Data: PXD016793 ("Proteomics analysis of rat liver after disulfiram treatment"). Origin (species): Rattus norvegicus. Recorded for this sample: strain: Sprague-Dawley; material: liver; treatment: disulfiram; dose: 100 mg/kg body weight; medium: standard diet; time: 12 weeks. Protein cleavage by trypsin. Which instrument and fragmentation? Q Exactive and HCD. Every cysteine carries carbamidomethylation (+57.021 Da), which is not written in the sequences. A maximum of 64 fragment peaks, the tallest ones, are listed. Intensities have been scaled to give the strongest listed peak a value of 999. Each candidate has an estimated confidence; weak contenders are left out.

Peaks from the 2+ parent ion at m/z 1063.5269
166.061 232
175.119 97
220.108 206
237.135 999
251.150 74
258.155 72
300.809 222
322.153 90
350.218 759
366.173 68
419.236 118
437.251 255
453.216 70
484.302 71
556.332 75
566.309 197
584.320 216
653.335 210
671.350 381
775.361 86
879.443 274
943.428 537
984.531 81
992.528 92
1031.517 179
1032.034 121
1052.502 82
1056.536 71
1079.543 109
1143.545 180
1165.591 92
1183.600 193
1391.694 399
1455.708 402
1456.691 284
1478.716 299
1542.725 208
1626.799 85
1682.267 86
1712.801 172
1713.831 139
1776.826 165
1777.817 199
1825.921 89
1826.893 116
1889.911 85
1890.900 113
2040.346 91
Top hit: VHLSFSPSQSLPASQTHM[+15.9949]R
Confidence in the match: firm
Formula: C91H144N28O29S | Precursor mass error: +0.8 ppm | Share of listed intensity explained: 71% | Precursor neutral mass: 2125.039 Da | Order not fixed by the main ion series: V1-H2, P7-Q9, P12-A13, S14-H17
Fragment matches: 175.119 y1, 322.153 y2, 775.361 y6, 943.428 y8, 1056.536 y9, 1143.545 y10, 1455.708 y13, 1542.725 y14, 1776.826 y16, 1889.911 y17, 237.135 b2, 350.218 b3, 437.251 b4, 584.320 b5, 671.350 b6, 1183.600 b11, 258.155 y2-CH4SO, 879.443 y8-CH4SO, 992.528 y9-CH4SO, 1391.694 y13-CH4SO, 1825.921 y17-CH4SO, 419.236 b4-H2O, 566.309 b5-H2O, 653.335 b6-H2O, 1052.502 b10-H2O, 1165.591 b11-H2O, 251.150 internal HL, 1777.817 y16 iso1, 1890.900 y17 iso1